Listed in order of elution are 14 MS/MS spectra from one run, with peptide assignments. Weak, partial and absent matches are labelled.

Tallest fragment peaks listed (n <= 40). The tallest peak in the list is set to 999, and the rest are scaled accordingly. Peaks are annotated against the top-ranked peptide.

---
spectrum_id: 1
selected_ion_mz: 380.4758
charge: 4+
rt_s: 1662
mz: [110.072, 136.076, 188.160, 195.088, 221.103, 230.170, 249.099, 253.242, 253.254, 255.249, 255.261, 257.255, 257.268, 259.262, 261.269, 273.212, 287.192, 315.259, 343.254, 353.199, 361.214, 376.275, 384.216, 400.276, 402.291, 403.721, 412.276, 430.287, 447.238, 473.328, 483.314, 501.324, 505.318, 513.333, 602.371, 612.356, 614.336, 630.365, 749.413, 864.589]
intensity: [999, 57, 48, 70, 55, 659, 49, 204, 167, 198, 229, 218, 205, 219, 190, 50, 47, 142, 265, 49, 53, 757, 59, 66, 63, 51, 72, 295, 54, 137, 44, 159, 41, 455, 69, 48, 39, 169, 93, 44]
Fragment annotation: -
Candidate: unassigned

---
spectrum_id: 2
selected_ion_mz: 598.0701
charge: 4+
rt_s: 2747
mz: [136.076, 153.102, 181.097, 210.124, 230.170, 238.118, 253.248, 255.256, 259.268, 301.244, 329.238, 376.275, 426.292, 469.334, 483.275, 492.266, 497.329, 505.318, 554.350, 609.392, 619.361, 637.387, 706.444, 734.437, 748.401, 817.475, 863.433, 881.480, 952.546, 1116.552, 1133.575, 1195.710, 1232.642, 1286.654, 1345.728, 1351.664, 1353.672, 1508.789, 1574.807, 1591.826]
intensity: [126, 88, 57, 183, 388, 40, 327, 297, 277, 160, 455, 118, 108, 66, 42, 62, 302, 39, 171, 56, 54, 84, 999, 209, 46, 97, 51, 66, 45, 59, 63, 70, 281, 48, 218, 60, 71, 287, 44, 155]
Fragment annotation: 136.076 Imm-Y, 153.102 int T(-18.01)P-CO, 181.097 int T(-18.01)P, 230.170 cleaved tag, 238.118 int GT(-18.01)P, 301.244 a1, 329.238 b1, 376.275 y1, 426.292 b2, 469.334 a3, 497.329 b3, 505.318 y2, 554.350 b4, 609.392 a5, 619.361 y3, 637.387 b5, 706.444 a6, 734.437 b6, 748.401 y4, 817.475 b7-CH4SO, 863.433 y5, 881.480 b7, 1116.552 y7-NH3, 1133.575 y7, 1232.642 y8, 1345.728 y9, 1508.789 y10, 1591.826 y11-CH4SO
Candidate: (+229.16)-VPAGT(-18.01)PM(+15.99)YLVNRDENEK(+229.16) 0.80; alternatively (+229.16)-VPAGT(-18.01)P(+15.99)MYLVNRDENEK(+229.16) 0.10
The fragments leave the site open.

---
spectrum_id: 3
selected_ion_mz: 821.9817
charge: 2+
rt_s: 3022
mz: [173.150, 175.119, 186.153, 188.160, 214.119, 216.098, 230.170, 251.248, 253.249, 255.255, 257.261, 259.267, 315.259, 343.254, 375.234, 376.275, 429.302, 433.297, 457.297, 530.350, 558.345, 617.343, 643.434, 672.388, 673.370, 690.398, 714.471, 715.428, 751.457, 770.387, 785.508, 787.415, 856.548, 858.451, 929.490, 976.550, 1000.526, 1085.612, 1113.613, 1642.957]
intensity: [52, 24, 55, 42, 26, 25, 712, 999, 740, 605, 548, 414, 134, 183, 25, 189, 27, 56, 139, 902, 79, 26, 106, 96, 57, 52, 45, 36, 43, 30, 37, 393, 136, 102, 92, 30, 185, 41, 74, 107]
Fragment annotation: 214.119 int AAA, 230.170 cleaved tag, 315.259 a1, 343.254 b1, 376.275 y1, 429.302 a2, 433.297 y2, 457.297 b2, 530.350 y3, 558.345 b3, 643.434 y4, 672.388 b4, 714.471 y5, 770.387 b5-NH3, 785.508 y6, 787.415 b5, 856.548 y7, 858.451 b6, 929.490 b7, 1000.526 b8, 1085.612 y9, 1113.613 b9, 1642.957 precursor
Candidate: (+229.16)-LNTNN(+0.98)AAALPGK(+229.16) 0.95

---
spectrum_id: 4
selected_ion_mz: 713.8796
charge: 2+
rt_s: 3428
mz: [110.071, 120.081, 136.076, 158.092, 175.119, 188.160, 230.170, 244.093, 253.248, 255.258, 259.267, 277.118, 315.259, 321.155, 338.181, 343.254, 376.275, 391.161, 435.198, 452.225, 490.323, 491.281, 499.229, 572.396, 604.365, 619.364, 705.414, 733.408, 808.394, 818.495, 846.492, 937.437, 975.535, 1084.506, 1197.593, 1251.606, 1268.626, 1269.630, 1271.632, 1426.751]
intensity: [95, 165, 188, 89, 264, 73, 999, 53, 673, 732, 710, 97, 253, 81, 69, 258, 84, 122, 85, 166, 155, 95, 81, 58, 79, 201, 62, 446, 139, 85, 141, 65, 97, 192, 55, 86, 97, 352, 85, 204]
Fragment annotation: 120.081 Imm-F, 136.076 Imm-Y, 158.092 y1-NH3, 175.119 y1, 230.170 cleaved tag, 315.259 a1, 321.155 y2-NH3, 338.181 y2, 343.254 b1, 391.161 int FEN, 435.198 y3-NH3, 452.225 y3, 490.323 b2, 619.364 b3, 705.414 a4, 733.408 b4, 808.394 y6, 818.495 a5, 846.492 b5, 937.437 y7, 975.535 b6, 1084.506 y8, 1426.751 precursor
Candidate: (+229.16)-IFENLQ(+0.98)NYR 0.50; alternatively (+229.16)-LFENLQ(+0.98)NYR 0.50
These differ only by I and L, which have the same mass.

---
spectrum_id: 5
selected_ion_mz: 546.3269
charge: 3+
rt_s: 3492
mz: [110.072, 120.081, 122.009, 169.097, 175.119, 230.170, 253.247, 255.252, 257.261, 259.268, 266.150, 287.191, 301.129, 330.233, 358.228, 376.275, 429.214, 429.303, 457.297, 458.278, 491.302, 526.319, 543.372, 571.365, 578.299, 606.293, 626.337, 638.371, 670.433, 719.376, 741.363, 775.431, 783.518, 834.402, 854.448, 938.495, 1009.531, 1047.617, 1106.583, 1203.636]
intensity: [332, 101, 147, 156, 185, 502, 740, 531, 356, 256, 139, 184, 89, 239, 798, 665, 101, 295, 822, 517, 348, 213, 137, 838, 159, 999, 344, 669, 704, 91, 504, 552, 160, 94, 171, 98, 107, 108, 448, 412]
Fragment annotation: 110.072 Imm-H, 175.119 y1, 230.170 cleaved tag, 458.278 b2, 543.372 a3, 571.365 b3, 626.337 y6, 670.433 b4, 741.363 y7, 783.518 b5, 854.448 y8
Candidate: (+229.16)-VEIVILN(+0.98)GSGIHR 0.90

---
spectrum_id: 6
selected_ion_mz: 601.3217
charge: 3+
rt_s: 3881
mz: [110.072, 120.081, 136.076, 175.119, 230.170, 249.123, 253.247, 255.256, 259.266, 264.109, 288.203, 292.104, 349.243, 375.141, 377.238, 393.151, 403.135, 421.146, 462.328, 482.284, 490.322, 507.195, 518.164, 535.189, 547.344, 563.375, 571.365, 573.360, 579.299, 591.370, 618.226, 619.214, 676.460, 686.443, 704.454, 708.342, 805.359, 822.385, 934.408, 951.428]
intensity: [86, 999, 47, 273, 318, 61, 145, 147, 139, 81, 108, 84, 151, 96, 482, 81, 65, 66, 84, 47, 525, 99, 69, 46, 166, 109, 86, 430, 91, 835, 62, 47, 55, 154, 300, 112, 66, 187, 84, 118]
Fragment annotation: 110.072 Imm-H, 120.081 Imm-F, 175.119 y1, 230.170 cleaved tag, 288.203 y2, 292.104 int N(-17.03)GH, 349.243 a1, 377.238 b1, 421.146 int EN(-17.03)GH, 462.328 a2, 482.284 y4, 490.322 b2, 563.375 a3, 573.360 b3-H2O, 579.299 y5, 591.370 b3, 676.460 a4, 686.443 b4-H2O, 704.454 b4, 708.342 y6, 805.359 y7-NH3, 822.385 y7, 934.408 y8-NH3, 951.428 y8
Candidate: (+229.16)-FLTLFENEN(-17.03)GHIR 0.65; alternatively (+229.16)-FLTLFEN(-17.03)ENGHIR 0.10
The fragments leave the site open.

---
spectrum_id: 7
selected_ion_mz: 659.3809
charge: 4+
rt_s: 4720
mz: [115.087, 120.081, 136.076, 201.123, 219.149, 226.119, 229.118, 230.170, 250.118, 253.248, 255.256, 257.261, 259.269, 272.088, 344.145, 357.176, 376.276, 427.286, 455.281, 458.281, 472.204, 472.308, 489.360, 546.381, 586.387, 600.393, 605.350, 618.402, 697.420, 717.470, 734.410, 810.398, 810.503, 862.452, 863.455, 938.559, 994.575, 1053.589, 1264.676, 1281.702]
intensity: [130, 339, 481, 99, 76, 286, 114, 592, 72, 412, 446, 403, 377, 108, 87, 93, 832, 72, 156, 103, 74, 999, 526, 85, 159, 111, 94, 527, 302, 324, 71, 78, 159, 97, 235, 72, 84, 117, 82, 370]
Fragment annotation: 120.081 Imm-F, 136.076 Imm-Y, 201.123 int DL-CO, 226.119 int PQ, 229.118 int DL, 230.170 cleaved tag, 344.145 int DLD, 357.176 int LQD, 376.276 y1, 455.281 b2-NH3, 472.204 int QDLD, 472.308 b2, 489.360 y2, 600.393 y3-H2O, 618.402 y3, 697.420 b4, 717.470 y4, 810.503 b5, 938.559 b6, 994.575 y6, 1053.589 b7, 1264.676 b9-NH3, 1281.702 b9
Candidate: K(+229.16)NPQLQDLDIFVNYVEIK(+229.16) 0.95

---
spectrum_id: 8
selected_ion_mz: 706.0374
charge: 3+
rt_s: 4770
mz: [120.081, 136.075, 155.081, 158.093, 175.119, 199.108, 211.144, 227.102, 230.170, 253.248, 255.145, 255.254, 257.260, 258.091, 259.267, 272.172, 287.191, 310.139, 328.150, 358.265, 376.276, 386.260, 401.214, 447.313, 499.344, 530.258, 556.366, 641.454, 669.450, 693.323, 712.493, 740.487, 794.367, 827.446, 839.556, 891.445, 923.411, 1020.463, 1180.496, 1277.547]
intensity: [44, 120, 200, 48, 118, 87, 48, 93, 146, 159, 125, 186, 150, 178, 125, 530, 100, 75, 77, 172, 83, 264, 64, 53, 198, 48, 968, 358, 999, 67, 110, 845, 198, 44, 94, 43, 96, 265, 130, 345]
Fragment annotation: 136.075 Imm-Y, 155.081 int PG, 158.093 y1-NH3, 175.119 y1, 199.108 int PE-CO, 227.102 int PE, 230.170 cleaved tag, 255.145 y2-NH3, 258.091 int PGC, 272.172 y2, 287.191 b1, 310.139 int PET-H2O, 328.150 int PET, 358.265 a2, 386.260 b2, 401.214 y3, 499.344 b3, 530.258 y4, 556.366 b4, 641.454 a5, 669.450 b5, 693.323 y5, 712.493 a6, 740.487 b6, 794.367 y6, 839.556 b7, 923.411 y7, 1020.463 y8, 1180.496 y10, 1277.547 y11
Candidate: [+229.1629]-GVLGLAVPGCPETYEEPR 0.90

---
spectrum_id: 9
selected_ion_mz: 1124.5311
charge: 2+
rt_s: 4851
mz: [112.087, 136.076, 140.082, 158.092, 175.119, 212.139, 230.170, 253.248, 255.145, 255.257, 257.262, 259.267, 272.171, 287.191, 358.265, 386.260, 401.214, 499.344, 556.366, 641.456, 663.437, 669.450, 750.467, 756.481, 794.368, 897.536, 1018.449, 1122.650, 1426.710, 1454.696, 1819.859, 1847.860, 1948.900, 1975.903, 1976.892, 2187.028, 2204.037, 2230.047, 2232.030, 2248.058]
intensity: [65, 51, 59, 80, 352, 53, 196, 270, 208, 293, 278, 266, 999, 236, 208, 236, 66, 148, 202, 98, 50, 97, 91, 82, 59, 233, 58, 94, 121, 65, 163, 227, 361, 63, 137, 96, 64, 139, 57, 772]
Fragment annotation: 112.087 Imm-R-NH3, 136.076 Imm-Y, 158.092 y1-NH3, 175.119 y1, 230.170 cleaved tag, 255.145 y2-NH3, 272.171 y2, 287.191 b1, 358.265 a2, 386.260 b2, 401.214 y3, 499.344 b3, 556.366 b4, 641.456 a5, 669.450 b5, 756.481 b6, 794.368 y6, 1426.710 a12, 1454.696 b12, 1819.859 a15, 1847.860 b15, 1948.900 a16, 1976.892 b16, 2248.058 precursor
Candidate: (+229.16)-GVLGLSFPGC(+45.99)PETYEEPR plus a sodium ion in place of a proton (+21.982 Da), site not determined 0.40

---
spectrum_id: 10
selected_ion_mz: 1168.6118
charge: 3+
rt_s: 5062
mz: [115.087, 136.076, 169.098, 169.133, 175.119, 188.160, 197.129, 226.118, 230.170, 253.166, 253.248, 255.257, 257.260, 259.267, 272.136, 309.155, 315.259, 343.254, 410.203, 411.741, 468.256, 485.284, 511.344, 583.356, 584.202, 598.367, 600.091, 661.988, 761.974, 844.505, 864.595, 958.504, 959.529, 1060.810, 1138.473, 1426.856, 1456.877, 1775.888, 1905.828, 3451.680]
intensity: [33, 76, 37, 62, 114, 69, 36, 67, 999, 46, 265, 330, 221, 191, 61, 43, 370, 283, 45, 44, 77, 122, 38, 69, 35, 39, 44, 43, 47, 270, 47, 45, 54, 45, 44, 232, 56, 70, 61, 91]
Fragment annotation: 136.076 Imm-Y, 175.119 y1, 226.118 int PAG, 230.170 cleaved tag, 272.136 y2-NH3, 315.259 a1, 343.254 b1, 468.256 y4-NH3, 485.284 y4, 511.344 b3, 598.367 y5, 844.505 y7, 959.529 y8, 1426.856 y12
Candidate: (+229.16)-IPAGTTSYLVNQDDEEDLRVVDFVIPVNR 0.90

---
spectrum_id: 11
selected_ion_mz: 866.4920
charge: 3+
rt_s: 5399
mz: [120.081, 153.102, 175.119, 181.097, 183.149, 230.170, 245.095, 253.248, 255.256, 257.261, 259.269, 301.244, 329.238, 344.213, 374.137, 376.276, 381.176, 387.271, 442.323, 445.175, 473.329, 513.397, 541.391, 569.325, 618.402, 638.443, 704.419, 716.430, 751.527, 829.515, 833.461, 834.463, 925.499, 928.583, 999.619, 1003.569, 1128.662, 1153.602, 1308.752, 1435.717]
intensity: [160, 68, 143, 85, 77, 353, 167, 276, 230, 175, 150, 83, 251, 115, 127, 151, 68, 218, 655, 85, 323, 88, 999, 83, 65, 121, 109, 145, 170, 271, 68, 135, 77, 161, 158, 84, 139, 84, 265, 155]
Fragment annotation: 175.119 y1, 230.170 cleaved tag, 245.095 int PM(+15.99), 301.244 a1, 329.238 b1, 374.137 int EPM(+15.99), 387.271 y3, 442.323 b2, 445.175 int PM(+15.99)EA, 513.397 a3, 541.391 b3, 638.443 b4, 716.430 y6, 751.527 b5, 829.515 y7, 928.583 y8, 999.619 y9, 1128.662 y10, 1308.752 y12-CH4SO
Candidate: (+229.16)-VLVPIADGTEPM(+15.99)EAVITIDVLR isolated at M+1 0.80; alternatively (+229.16)-VLVPIADGTEP(+15.99)MEAVITIDVLR isolated at M+1 0.20
The fragments leave the site open.

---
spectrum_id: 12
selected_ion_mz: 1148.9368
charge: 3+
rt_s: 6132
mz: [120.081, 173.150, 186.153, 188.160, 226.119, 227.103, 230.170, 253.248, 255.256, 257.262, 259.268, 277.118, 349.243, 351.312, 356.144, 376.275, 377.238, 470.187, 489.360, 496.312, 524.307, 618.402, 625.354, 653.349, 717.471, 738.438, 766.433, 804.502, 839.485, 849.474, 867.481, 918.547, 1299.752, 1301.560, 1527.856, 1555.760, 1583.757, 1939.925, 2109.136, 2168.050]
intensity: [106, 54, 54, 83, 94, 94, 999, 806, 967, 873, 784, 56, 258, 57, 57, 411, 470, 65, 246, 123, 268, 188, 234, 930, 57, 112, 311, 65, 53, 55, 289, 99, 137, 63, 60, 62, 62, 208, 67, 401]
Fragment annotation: 120.081 Imm-F, 226.119 int PQ, 227.103 int PE, 230.170 cleaved tag, 277.118 int FE, 349.243 a1, 356.144 int PEE, 376.275 y1, 377.238 b1, 470.187 int PEEN, 489.360 y2, 496.312 a2, 524.307 b2, 618.402 y3, 625.354 a3, 653.349 b3, 717.471 y4, 738.438 a4, 766.433 b4, 804.502 y5, 839.485 a5, 849.474 b5-H2O, 867.481 b5, 918.547 y6, 1527.856 y11, 2109.136 y16, 2168.050 b16
Candidate: (+229.16)-FFEITPEENPQLQDLDIFVNSVEIK(+229.16) with a sodium ion in place of a proton (+21.982 Da); the site is not settled 0.90

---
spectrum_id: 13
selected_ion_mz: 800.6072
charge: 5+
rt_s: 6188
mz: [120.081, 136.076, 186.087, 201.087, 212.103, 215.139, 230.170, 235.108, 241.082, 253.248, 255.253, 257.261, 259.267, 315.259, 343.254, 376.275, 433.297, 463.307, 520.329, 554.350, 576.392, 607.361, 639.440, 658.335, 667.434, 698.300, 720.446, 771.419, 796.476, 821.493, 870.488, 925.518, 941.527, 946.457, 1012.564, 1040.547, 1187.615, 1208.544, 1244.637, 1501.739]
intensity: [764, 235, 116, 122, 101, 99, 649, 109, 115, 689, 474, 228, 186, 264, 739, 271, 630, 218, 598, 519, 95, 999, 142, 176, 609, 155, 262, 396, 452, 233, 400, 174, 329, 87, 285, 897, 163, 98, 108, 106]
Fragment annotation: 120.081 Imm-F, 136.076 Imm-Y, 186.087 int GGA, 230.170 cleaved tag, 315.259 a1, 343.254 b1, 376.275 y1, 463.307 y2, 576.392 y3, 946.457 b6, 1208.544 b8
Candidate: (+229.16)-LENMNDFDLGLNALDYEVWLGDDNIGGAQLSK(+229.16) isolated at M+1 0.55

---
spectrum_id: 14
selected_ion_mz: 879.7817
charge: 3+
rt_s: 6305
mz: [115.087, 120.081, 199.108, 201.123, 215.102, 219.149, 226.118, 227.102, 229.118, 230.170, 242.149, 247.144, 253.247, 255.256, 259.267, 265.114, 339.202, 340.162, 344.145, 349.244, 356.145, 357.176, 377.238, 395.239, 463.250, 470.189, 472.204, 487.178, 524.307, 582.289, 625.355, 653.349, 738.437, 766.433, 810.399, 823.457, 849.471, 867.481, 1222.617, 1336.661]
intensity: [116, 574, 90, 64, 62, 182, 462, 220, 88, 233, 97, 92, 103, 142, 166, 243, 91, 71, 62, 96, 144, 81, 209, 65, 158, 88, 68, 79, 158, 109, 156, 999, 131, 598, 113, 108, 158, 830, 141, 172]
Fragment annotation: 120.081 Imm-F, 199.108 int TP, 201.123 int DL-CO, 215.102 y2-NH3, 219.149 int FV-CO, 226.118 int PQ, 227.102 int PE, 229.118 int DL, 230.170 cleaved tag, 242.149 int QL, 247.144 int FV, 339.202 int PQL, 340.162 int NPQ, 344.145 int DLD, 349.244 a1, 356.145 int PEE, 357.176 int LQD, 377.238 b1, 470.189 int PEEN, 472.204 int QDLD, 524.307 b2, 582.289 int PQLQD, 625.355 a3, 653.349 b3, 738.437 a4, 766.433 b4, 849.471 b5-H2O, 867.481 b5, 1222.617 b8, 1336.661 b9
Candidate: (+229.16)-FFEITPEENPQLQDLDIFVN 0.90

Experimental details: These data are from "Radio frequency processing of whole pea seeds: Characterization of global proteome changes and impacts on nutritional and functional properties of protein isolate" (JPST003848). Derived from Lathyrus oleraceus subsp. oleraceus. Recorded for this sample: material: seed protein isolate. Protein cleavage by trypsin. Measured on Q Exactive.